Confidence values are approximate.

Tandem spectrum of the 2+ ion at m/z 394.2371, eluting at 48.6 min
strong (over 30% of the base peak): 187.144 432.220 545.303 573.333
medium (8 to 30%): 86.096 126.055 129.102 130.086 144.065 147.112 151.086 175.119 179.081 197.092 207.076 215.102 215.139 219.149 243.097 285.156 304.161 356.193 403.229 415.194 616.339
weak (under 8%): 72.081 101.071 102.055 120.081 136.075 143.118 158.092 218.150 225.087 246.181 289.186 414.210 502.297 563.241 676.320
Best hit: TLAVNAAK
Confidence in the match: 99%
PTMs: none | Formula: C34H62N10O11 | Intensity explained: 47% | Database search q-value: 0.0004 | Observed mass: 786.460 Da
Annotation: imm. V = 72.081, imm. L/I = 86.096, y1-H2O = 129.102, y1-NH3 = 130.086, y1 = 147.112, a2 = 187.144, b2 = 215.139, y2 = 218.150, internal-AVN = 285.156, y3 = 289.186, internal-AVNA = 356.193, y4 = 403.229, y5 = 502.297, y6 = 573.333

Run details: Yeast (Saccharomyces cerevisiae) strains expressing HA-tagged Tom40 or a Tom40-18 variant were compared with a pdr5-deletion strain carrying the empty p426-ADH vector, four replicates each. The design likely probes proteins associated with the mitochondrial outer membrane translocase Tom40. Proteins were cut into peptides with trypsin. The technique used to fragment the peptides was HCD.